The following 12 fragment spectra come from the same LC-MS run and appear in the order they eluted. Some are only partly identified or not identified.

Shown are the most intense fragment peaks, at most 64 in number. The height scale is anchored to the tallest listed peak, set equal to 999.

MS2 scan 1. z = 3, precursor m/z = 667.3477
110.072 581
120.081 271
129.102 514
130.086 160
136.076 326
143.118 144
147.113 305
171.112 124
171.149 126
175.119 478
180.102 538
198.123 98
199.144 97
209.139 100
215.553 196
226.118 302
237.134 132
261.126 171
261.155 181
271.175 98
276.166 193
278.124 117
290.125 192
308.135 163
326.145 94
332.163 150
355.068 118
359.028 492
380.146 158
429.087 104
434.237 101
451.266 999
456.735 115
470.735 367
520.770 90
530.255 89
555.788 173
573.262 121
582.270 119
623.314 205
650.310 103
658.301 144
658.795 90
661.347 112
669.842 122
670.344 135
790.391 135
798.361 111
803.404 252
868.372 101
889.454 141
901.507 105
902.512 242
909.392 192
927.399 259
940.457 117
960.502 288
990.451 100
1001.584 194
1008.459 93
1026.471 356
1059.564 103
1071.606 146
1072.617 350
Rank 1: KGSPTFGQHVAVELSAENK isolated at M+1 [probable]
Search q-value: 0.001
Assignments:
110.072 581 H immonium
120.081 271 F immonium
129.102 514 y1-18
130.086 160 y1-17
136.076 326 ?
143.118 144 ?
147.113 305 y1
171.112 124 ?
171.149 126 ?
175.119 478 ?
180.102 538 ?
198.123 98 ?
199.144 97 ?
209.139 100 ?
215.553 196 ?
226.118 302 ?
237.134 132 ?
261.126 171 ?
261.155 181 y2
271.175 98 ?
276.166 193 ?
278.124 117 ?
290.125 192 ?
308.135 163 ?
326.145 94 ?
332.163 150 ?
355.068 118 ?
359.028 492 ?
380.146 158 ?
429.087 104 ?
434.237 101 ?
451.266 999 ?
456.735 115 ?
470.735 367 b9^2
520.770 90 ?
530.255 89 y5-18
555.788 173 b11^2
573.262 121 ?
582.270 119 ?
623.314 205 ?
650.310 103 ?
658.301 144 ?
658.795 90 ?
661.347 112 y6
669.842 122 b13^2
670.344 135 b13^2 isotope
790.391 135 y7
798.361 111 ?
803.404 252 b8
868.372 101 ?
889.454 141 y8
901.507 105 ?
902.512 242 ?
909.392 192 ?
927.399 259 ?
940.457 117 b9
960.502 288 y9
990.451 100 ?
1001.584 194 ?
1008.459 93 ?
1026.471 356 ?
1059.564 103 y10
1071.606 146 ?
1072.617 350 ?

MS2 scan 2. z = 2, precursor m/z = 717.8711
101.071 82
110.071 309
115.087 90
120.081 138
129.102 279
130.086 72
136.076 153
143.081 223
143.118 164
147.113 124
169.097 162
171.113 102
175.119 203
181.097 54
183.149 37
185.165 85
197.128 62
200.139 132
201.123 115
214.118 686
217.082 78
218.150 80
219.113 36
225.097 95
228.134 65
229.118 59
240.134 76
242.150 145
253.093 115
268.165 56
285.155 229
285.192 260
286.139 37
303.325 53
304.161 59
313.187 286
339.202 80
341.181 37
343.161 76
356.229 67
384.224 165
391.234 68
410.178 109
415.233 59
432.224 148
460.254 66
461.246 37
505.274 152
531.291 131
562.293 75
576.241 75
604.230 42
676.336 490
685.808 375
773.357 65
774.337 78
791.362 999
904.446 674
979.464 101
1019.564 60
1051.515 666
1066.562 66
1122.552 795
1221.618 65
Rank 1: AAAVAFVT(fo)NTASQR [probable]
Mass error: +0.9 ppm
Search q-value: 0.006
Assignments:
101.071 82 Q immonium
110.071 309 ?
115.087 90 a2
120.081 138 F immonium
129.102 279 ?
130.086 72 ?
136.076 153 ?
143.081 223 b2
143.118 164 internal AV-28
147.113 124 ?
169.097 162 ?
171.113 102 internal AV
175.119 203 y1
181.097 54 ?
183.149 37 ?
185.165 85 ?
197.128 62 ?
200.139 132 ?
201.123 115 internal VT(fo)-28
214.118 686 b3
217.082 78 ?
218.150 80 ?
219.113 36 internal AF
225.097 95 ?
228.134 65 ?
229.118 59 internal VT(fo)
240.134 76 ?
242.150 145 internal AAV
253.093 115 ?
268.165 56 ?
285.155 229 ?
285.192 260 a4
286.139 37 ?
303.325 53 ?
304.161 59 ?
313.187 286 b4
339.202 80 ?
341.181 37 ?
343.161 76 internal VT(fo)N
356.229 67 a5
384.224 165 b5
391.234 68 ?
410.178 109 ?
415.233 59 ?
432.224 148 ?
460.254 66 ?
461.246 37 y4
505.274 152 ?
531.291 131 b6
562.293 75 y5
576.241 75 ?
604.230 42 ?
676.336 490 y6
685.808 375 ?
773.357 65 ?
774.337 78 ?
791.362 999 ?
904.446 674 y8
979.464 101 ?
1019.564 60 ?
1051.515 666 y9
1066.562 66 ?
1122.552 795 y10
1221.618 65 y11

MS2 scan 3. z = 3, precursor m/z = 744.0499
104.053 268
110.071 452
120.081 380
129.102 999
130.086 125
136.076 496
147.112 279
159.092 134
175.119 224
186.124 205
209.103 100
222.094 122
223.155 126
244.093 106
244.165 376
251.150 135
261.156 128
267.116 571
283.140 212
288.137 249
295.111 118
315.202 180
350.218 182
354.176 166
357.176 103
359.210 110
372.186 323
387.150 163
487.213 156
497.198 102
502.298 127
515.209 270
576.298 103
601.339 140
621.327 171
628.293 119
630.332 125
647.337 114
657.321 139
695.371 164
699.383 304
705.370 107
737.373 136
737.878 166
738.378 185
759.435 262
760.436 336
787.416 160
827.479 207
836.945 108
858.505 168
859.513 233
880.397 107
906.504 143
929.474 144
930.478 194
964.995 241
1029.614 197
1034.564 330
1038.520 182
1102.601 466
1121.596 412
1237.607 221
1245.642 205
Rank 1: DGKAEGVVSAGHSGATMTLATLR isolated at M+1 [probable]
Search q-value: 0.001
Assignments:
104.053 268 M immonium
110.071 452 H immonium
120.081 380 ?
129.102 999 ?
130.086 125 ?
136.076 496 ?
147.112 279 ?
159.092 134 ?
175.119 224 y1
186.124 205 y3-18^2
209.103 100 ?
222.094 122 ?
223.155 126 ?
244.093 106 ?
244.165 376 ?
251.150 135 ?
261.156 128 ?
267.116 571 ?
283.140 212 b3-18
288.137 249 ?
295.111 118 ?
315.202 180 ?
350.218 182 ?
354.176 166 b4-18
357.176 103 internal AEGV
359.210 110 ?
372.186 323 b4
387.150 163 ?
487.213 156 ?
497.198 102 ?
502.298 127 ?
515.209 270 ?
576.298 103 ?
601.339 140 ?
621.327 171 ?
628.293 119 ?
630.332 125 ?
647.337 114 ?
657.321 139 b7
695.371 164 ?
699.383 304 ?
705.370 107 y22^3
737.373 136 y15^2
737.878 166 y15^2 isotope
738.378 185 b8-18
759.435 262 ?
760.436 336 ?
787.416 160 ?
827.479 207 ?
836.945 108 ?
858.505 168 ?
859.513 233 ?
880.397 107 ?
906.504 143 y8
929.474 144 y19^2
930.478 194 ?
964.995 241 y20^2
1029.614 197 ?
1034.564 330 y10
1038.520 182 ?
1102.601 466 ?
1121.596 412 y11
1237.607 221 ?
1245.642 205 ?

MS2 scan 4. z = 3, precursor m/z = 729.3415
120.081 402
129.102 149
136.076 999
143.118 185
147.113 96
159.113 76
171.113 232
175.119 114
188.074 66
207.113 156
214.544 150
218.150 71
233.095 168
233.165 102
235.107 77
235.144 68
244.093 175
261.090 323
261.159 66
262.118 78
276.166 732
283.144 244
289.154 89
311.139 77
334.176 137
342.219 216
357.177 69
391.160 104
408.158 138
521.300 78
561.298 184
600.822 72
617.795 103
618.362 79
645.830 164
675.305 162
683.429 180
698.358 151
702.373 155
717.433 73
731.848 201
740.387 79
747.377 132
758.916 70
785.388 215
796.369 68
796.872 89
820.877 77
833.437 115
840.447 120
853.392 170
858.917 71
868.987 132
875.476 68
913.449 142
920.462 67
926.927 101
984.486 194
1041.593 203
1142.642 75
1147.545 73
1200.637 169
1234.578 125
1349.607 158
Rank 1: VAYFNELDSYAQAHSLDS(fo)K [possible]; else VAYFNELDSYAQAHS(fo)LDSK [possible]
These differ only in where the modification sits.
Assignments, taking the likeliest candidate:
120.081 402 F immonium
129.102 149 y1-18
136.076 999 Y immonium
143.118 185 a2
147.113 96 y1
159.113 76 ?
171.113 232 b2
175.119 114 ?
188.074 66 ?
207.113 156 ?
214.544 150 ?
218.150 71 ?
233.095 168 ?
233.165 102 ?
235.107 77 ?
235.144 68 ?
244.093 175 ?
261.090 323 ?
261.159 66 ?
262.118 78 ?
276.166 732 ?
283.144 244 ?
289.154 89 ?
311.139 77 ?
334.176 137 b3
342.219 216 ?
357.177 69 internal NEL
391.160 104 internal FNE
408.158 138 ?
521.300 78 ?
561.298 184 ?
600.822 72 ?
617.795 103 y11^2
618.362 79 ?
645.830 164 ?
675.305 162 y12^2
683.429 180 ?
698.358 151 ?
702.373 155 ?
717.433 73 ?
731.848 201 y13^2
740.387 79 ?
747.377 132 ?
758.916 70 ?
785.388 215 y7
796.369 68 y14^2
796.872 89 y14^2 isotope
820.877 77 ?
833.437 115 ?
840.447 120 ?
853.392 170 y15^2
858.917 71 ?
868.987 132 ?
875.476 68 ?
913.449 142 y8
920.462 67 ?
926.927 101 y16^2
984.486 194 y9
1041.593 203 ?
1142.642 75 ?
1147.545 73 y10
1200.637 169 ?
1234.578 125 y11
1349.607 158 y12

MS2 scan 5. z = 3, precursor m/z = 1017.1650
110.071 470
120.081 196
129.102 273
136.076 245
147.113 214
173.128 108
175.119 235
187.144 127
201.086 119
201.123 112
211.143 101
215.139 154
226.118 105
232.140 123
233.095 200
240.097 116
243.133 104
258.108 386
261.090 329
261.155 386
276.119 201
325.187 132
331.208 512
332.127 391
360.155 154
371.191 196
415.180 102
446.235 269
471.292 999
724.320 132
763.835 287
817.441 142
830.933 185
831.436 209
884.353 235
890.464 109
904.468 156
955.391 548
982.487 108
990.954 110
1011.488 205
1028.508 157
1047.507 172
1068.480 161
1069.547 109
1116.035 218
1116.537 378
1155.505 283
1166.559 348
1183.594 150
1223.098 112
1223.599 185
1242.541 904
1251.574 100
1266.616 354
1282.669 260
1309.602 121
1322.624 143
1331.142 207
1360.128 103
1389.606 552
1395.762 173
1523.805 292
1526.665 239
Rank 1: GSTLESLTHLNVLEYFSSIAC(cam)YDDVGR isolated at M+3 [probable]; else GSTLESLTHLN(deam)VLEYFSSIAC(cam)YDDVGR isolated at M+2 [unlikely]
A deamidated peptide is hard to tell from a heavier isotope of the unmodified one.
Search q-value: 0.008
Assignments, taking the likeliest candidate:
110.071 470 H immonium
120.081 196 F immonium
129.102 273 ?
136.076 245 Y immonium
147.113 214 ?
173.128 108 ?
175.119 235 y1
187.144 127 ?
201.086 119 ?
201.123 112 ?
211.143 101 ?
215.139 154 ?
226.118 105 ?
232.140 123 y2
233.095 200 ?
240.097 116 ?
243.133 104 ?
258.108 386 ?
261.090 329 ?
261.155 386 ?
276.119 201 ?
325.187 132 ?
331.208 512 y3
332.127 391 ?
360.155 154 ?
371.191 196 ?
415.180 102 ?
446.235 269 y4
471.292 999 ?
724.320 132 y6
763.835 287 ?
817.441 142 ?
830.933 185 ?
831.436 209 ?
884.353 235 y7
890.464 109 ?
904.468 156 ?
955.391 548 y8
982.487 108 ?
990.954 110 ?
1011.488 205 ?
1028.508 157 ?
1047.507 172 ?
1068.480 161 y9
1069.547 109 ?
1116.035 218 ?
1116.537 378 ?
1155.505 283 y10
1166.559 348 ?
1183.594 150 ?
1223.098 112 ?
1223.599 185 ?
1242.541 904 y11
1251.574 100 ?
1266.616 354 ?
1282.669 260 ?
1309.602 121 ?
1322.624 143 ?
1331.142 207 ?
1360.128 103 ?
1389.606 552 y12
1395.762 173 ?
1523.805 292 ?
1526.665 239 ?

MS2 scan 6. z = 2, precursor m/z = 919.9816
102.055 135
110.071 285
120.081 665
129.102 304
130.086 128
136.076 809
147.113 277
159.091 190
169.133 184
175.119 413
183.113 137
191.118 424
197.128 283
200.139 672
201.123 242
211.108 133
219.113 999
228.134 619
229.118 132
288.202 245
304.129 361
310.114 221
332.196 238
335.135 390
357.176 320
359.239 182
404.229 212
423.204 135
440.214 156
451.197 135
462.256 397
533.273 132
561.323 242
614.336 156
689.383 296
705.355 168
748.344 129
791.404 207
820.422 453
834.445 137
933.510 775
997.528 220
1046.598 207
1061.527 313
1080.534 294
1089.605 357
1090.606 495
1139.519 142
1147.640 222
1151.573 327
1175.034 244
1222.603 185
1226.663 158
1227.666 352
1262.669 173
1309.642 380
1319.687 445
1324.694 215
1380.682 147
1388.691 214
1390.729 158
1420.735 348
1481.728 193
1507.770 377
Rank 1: NGYLYHGVVAAFADALR isolated at M+2 [probable]
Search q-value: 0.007
Assignments:
102.055 135 ?
110.071 285 H immonium
120.081 665 F immonium
129.102 304 ?
130.086 128 ?
136.076 809 Y immonium
147.113 277 ?
159.091 190 ?
169.133 184 ?
175.119 413 y1
183.113 137 ?
191.118 424 ?
197.128 283 ?
200.139 672 ?
201.123 242 ?
211.108 133 ?
219.113 999 ?
228.134 619 ?
229.118 132 ?
288.202 245 y2
304.129 361 ?
310.114 221 ?
332.196 238 ?
335.135 390 b3
357.176 320 ?
359.239 182 y3
404.229 212 ?
423.204 135 ?
440.214 156 internal YLY
451.197 135 ?
462.256 397 ?
533.273 132 ?
561.323 242 ?
614.336 156 ?
689.383 296 ?
705.355 168 ?
748.344 129 b6
791.404 207 ?
820.422 453 ?
834.445 137 y8
933.510 775 y9
997.528 220 ?
1046.598 207 ?
1061.527 313 ?
1080.534 294 ?
1089.605 357 y11
1090.606 495 y11 isotope
1139.519 142 ?
1147.640 222 ?
1151.573 327 ?
1175.034 244 ?
1222.603 185 ?
1226.663 158 y12
1227.666 352 y12 isotope
1262.669 173 ?
1309.642 380 ?
1319.687 445 ?
1324.694 215 ?
1380.682 147 ?
1388.691 214 ?
1390.729 158 ?
1420.735 348 ?
1481.728 193 ?
1507.770 377 ?

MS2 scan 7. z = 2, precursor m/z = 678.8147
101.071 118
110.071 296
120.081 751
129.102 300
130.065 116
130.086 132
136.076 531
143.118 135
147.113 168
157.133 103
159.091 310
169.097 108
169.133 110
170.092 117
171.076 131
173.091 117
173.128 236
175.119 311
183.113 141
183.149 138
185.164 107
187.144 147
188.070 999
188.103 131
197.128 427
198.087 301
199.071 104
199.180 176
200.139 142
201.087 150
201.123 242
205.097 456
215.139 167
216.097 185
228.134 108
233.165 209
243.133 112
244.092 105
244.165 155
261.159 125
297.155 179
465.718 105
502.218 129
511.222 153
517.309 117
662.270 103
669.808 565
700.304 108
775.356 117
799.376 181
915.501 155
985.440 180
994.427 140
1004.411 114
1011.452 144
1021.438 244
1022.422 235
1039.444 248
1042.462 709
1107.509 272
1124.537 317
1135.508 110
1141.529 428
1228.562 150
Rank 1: no reliable match

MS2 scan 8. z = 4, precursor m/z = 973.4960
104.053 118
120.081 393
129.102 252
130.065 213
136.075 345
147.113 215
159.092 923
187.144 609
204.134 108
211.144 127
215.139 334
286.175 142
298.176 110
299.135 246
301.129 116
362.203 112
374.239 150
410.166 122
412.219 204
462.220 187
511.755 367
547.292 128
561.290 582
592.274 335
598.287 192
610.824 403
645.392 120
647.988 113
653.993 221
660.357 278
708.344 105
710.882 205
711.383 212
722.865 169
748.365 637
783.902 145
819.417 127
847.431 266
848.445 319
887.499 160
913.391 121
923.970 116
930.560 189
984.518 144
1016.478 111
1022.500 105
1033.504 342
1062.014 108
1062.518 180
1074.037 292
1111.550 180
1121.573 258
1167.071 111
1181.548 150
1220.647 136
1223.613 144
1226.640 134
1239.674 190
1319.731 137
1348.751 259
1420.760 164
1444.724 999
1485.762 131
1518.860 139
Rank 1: KWLGN(deam)GHEVVVVTPNSQWNWIPSNIWVGVGQMEK isolated at M+1 [probable]
Assignments:
104.053 118 M immonium
120.081 393 ?
129.102 252 y1-18
130.065 213 ?
136.075 345 ?
147.113 215 y1
159.092 923 W immonium
187.144 609 ?
204.134 108 ?
211.144 127 internal IP
215.139 334 ?
286.175 142 ?
298.176 110 internal VTP
299.135 246 internal PNS
301.129 116 internal WN
362.203 112 ?
374.239 150 ?
410.166 122 ?
412.219 204 internal VTPN
462.220 187 b8^2
511.755 367 b9^2
547.292 128 ?
561.290 582 b10^2
592.274 335 y5
598.287 192 ?
610.824 403 b11^2
645.392 120 ?
647.988 113 ?
653.993 221 ?
660.357 278 b12^2
708.344 105 ?
710.882 205 b13^2
711.383 212 b13^2 isotope
722.865 169 y13^2
748.365 637 y7
783.902 145 ?
819.417 127 ?
847.431 266 y8
848.445 319 ?
887.499 160 ?
913.391 121 ?
923.970 116 b17^2
930.560 189 ?
984.518 144 ?
1016.478 111 y9-17
1022.500 105 b9
1033.504 342 y9
1062.014 108 ?
1062.518 180 ?
1074.037 292 b19^2
1111.550 180 ?
1121.573 258 b10
1167.071 111 b20^2
1181.548 150 ?
1220.647 136 b11
1223.613 144 b21^2
1226.640 134 ?
1239.674 190 ?
1319.731 137 ?
1348.751 259 ?
1420.760 164 b13
1444.724 999 y13
1485.762 131 ?
1518.860 139 ?

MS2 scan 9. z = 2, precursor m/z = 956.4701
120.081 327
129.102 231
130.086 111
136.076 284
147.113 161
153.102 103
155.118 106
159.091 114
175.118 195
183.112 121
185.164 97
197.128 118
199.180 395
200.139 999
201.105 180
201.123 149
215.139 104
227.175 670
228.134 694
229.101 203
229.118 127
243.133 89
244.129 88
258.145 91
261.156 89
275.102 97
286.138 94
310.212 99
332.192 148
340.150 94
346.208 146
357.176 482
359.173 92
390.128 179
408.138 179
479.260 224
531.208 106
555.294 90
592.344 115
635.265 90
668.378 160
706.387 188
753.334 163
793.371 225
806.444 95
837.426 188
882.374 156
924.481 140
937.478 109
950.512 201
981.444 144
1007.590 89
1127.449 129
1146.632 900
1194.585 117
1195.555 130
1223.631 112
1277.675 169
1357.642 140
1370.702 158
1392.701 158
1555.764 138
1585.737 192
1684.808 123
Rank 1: NIQ(deam)YDMPVLMNIFANK [probable]; else N(deam)IQYDMPVLMNIFANK [unlikely]
These differ only in where the modification sits.
Mass error: -0.7 ppm
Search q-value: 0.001
Assignments, taking the likeliest candidate:
120.081 327 F immonium
129.102 231 y1-18
130.086 111 y1-17
136.076 284 Y immonium
147.113 161 y1
153.102 103 ?
155.118 106 ?
159.091 114 ?
175.118 195 ?
183.112 121 ?
185.164 97 ?
197.128 118 internal PV
199.180 395 ?
200.139 999 a2
201.105 180 internal MP-28
201.123 149 ?
215.139 104 internal IQ(deam)-28
227.175 670 ?
228.134 694 b2
229.101 203 internal MP
229.118 127 ?
243.133 89 internal IQ(deam)
244.129 88 y2-17
258.145 91 ?
261.156 89 y2
275.102 97 ?
286.138 94 ?
310.212 99 internal PVL
332.192 148 y3
340.150 94 b3-17
346.208 146 ?
357.176 482 b3
359.173 92 internal LMN
390.128 179 ?
408.138 179 internal Q(deam)YD
479.260 224 y4
531.208 106 ?
555.294 90 internal PVLMN
592.344 115 y5
635.265 90 b5
668.378 160 internal PVLMNI
706.387 188 y6
753.334 163 ?
793.371 225 ?
806.444 95 ?
837.426 188 y7
882.374 156 ?
924.481 140 ?
937.478 109 ?
950.512 201 y8
981.444 144 ?
1007.590 89 ?
1127.449 129 ?
1146.632 900 y10
1194.585 117 ?
1195.555 130 ?
1223.631 112 ?
1277.675 169 y11
1357.642 140 ?
1370.702 158 ?
1392.701 158 y12
1555.764 138 y13
1585.737 192 ?
1684.808 123 y14

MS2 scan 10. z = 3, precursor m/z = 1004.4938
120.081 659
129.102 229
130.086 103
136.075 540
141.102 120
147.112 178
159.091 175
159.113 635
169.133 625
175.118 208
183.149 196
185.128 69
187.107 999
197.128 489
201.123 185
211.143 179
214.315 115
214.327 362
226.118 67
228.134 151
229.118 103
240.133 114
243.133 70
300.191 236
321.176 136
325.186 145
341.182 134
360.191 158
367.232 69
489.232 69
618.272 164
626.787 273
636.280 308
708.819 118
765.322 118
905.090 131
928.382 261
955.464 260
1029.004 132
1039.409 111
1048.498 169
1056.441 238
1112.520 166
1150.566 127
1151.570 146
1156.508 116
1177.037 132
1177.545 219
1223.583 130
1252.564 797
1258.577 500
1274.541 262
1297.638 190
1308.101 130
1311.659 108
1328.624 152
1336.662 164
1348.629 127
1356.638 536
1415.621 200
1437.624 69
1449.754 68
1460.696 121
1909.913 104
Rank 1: SVLPVYEELNGLLFYPVQYEGEESSK + a sodium ion in place of a proton (+21.982 Da) (site open) [probable]
Assignments:
120.081 659 F immonium
129.102 229 y1-18
130.086 103 y1-17
136.075 540 Y immonium
141.102 120 ?
147.112 178 y1
159.091 175 ?
159.113 635 a2
169.133 625 internal PV-28
175.118 208 ?
183.149 196 internal LP-28
185.128 69 ?
187.107 999 b2
197.128 489 internal PV
201.123 185 ?
211.143 179 internal LP
214.315 115 ?
214.327 362 ?
226.118 67 ?
228.134 151 internal LN
229.118 103 ?
240.133 114 ?
243.133 70 ?
300.191 236 b3
321.176 136 y3
325.186 145 internal PVQ
341.182 134 ?
360.191 158 internal PVY
367.232 69 ?
489.232 69 internal PVYE
618.272 164 y6-18
626.787 273 y11^2
636.280 308 y6
708.819 118 ?
765.322 118 y7
905.090 131 ?
928.382 261 y8
955.464 260 ?
1029.004 132 ?
1039.409 111 y9-17
1048.498 169 ?
1056.441 238 y9
1112.520 166 y19^2
1150.566 127 ?
1151.570 146 ?
1156.508 116 ?
1177.037 132 y20^2
1177.545 219 y20^2 isotope
1223.583 130 b11
1252.564 797 y11
1258.577 500 y21^2
1274.541 262 ?
1297.638 190 ?
1308.101 130 y22^2
1311.659 108 ?
1328.624 152 ?
1336.662 164 b12
1348.629 127 ?
1356.638 536 y23^2
1415.621 200 y12
1437.624 69 ?
1449.754 68 b13
1460.696 121 ?
1909.913 104 ?

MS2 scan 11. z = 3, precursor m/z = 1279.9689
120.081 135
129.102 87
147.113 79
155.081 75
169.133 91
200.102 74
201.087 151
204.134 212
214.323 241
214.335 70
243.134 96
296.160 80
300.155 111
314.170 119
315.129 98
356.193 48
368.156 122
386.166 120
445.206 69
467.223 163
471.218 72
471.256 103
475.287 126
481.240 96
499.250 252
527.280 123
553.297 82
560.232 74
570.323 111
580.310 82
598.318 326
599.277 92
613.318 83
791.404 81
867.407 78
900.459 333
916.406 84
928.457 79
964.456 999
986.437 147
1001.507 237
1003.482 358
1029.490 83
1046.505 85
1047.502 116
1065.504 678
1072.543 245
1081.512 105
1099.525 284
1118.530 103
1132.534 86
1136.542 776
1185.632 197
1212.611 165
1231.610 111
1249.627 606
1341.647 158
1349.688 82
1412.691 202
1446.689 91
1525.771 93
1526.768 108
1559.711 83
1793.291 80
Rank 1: AAGADLVGSDELIEAIQAGNIDFDTVIATPNMM(ox)GTLGK isolated at M+3 [unlikely]; else AAGADIVGSDELIEAIQAGNIDFDTVIATPNMM(ox)GTLGK isolated at M+3 [unlikely]; else AAGADLVGSDELIEAIQAGNIDFDTVIATPNM(ox)MGTLGK isolated at M+3 [unlikely]
Assignments, taking the likeliest candidate:
120.081 135 F immonium
129.102 87 y1-18
147.113 79 y1
155.081 75 ?
169.133 91 ?
200.102 74 b3
201.087 151 internal EA
204.134 212 y2
214.323 241 ?
214.335 70 ?
243.134 96 internal EL
296.160 80 internal IEA-18
300.155 111 internal ADL
314.170 119 internal IEA
315.129 98 internal AGAD
356.193 48 internal AGNI
368.156 122 b5-18
386.166 120 b5
445.206 69 ?
467.223 163 ?
471.218 72 ?
471.256 103 a6
475.287 126 y5
481.240 96 b6-18
499.250 252 b6
527.280 123 ?
553.297 82 ?
560.232 74 ?
570.323 111 a7
580.310 82 b7-18
598.318 326 b7
599.277 92 ?
613.318 83 ?
791.404 81 ?
867.407 78 y8
900.459 333 y9-64
916.406 84 ?
928.457 79 ?
964.456 999 y9
986.437 147 b11
1001.507 237 y10-64
1003.482 358 ?
1029.490 83 ?
1046.505 85 ?
1047.502 116 y10-18
1065.504 678 y10
1072.543 245 y11-64
1081.512 105 b12-18
1099.525 284 b12
1118.530 103 y11-18
1132.534 86 ?
1136.542 776 y11
1185.632 197 y12-64
1212.611 165 b13
1231.610 111 y12-18
1249.627 606 y12
1341.647 158 b14
1349.688 82 ?
1412.691 202 b15
1446.689 91 ?
1525.771 93 b16
1526.768 108 b16 isotope
1559.711 83 ?
1793.291 80 ?

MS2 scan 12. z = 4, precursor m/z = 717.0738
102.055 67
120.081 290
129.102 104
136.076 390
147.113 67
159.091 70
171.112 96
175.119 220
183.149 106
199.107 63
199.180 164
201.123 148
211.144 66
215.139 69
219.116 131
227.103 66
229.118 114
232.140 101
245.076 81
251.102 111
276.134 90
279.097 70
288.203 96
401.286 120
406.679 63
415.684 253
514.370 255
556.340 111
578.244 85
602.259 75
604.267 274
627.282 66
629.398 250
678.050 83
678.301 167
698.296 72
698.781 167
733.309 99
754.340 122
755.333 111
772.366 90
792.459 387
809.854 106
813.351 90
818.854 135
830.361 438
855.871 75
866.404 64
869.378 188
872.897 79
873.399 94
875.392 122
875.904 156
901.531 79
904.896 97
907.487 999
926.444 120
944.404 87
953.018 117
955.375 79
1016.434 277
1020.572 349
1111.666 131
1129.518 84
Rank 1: VGPTM(ox)EEDELIQLIDALNPENEEGR with a calcium ion in place of two protons (+37.947 Da) (unlocalised) [possible]
Assignments:
102.055 67 E immonium
120.081 290 ?
129.102 104 a2
136.076 390 ?
147.113 67 ?
159.091 70 ?
171.112 96 ?
175.119 220 y1
183.149 106 ?
199.107 63 ?
199.180 164 ?
201.123 148 ?
211.144 66 ?
215.139 69 ?
219.116 131 ?
227.103 66 ?
229.118 114 ?
232.140 101 y2
245.076 81 ?
251.102 111 ?
276.134 90 ?
279.097 70 ?
288.203 96 ?
401.286 120 ?
406.679 63 y7-18^2
415.684 253 y7^2
514.370 255 ?
556.340 111 ?
578.244 85 ?
602.259 75 ?
604.267 274 y5
627.282 66 ?
629.398 250 ?
678.050 83 y23^4
678.301 167 y23^4 isotope
698.296 72 ?
698.781 167 ?
733.309 99 y6
754.340 122 y13^2
755.333 111 ?
772.366 90 ?
792.459 387 ?
809.854 106 y14-17^2
813.351 90 ?
818.854 135 ?
830.361 438 y7
855.871 75 ?
866.404 64 ?
869.378 188 ?
872.897 79 ?
873.399 94 ?
875.392 122 ?
875.904 156 ?
901.531 79 ?
904.896 97 ?
907.487 999 ?
926.444 120 ?
944.404 87 y8
953.018 117 ?
955.375 79 ?
1016.434 277 ?
1020.572 349 ?
1111.666 131 ?
1129.518 84 ?

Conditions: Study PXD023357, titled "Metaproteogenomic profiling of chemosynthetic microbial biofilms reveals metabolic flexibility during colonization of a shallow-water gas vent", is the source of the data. The sample: organism: microbial mat metagenome (Epsilon- and Gammaproteobacteria); material: filamentous microbial biofilm; setting: shallow-water marine gas vent, about 3 m depth; extract: total protein, Laemmli buffer and urea, in-gel trypsin digest; method: label-free nanoLC-MS/MS, C18, Q Exactive HF, data-dependent acquisition. Peptides were generated by digestion with trypsin.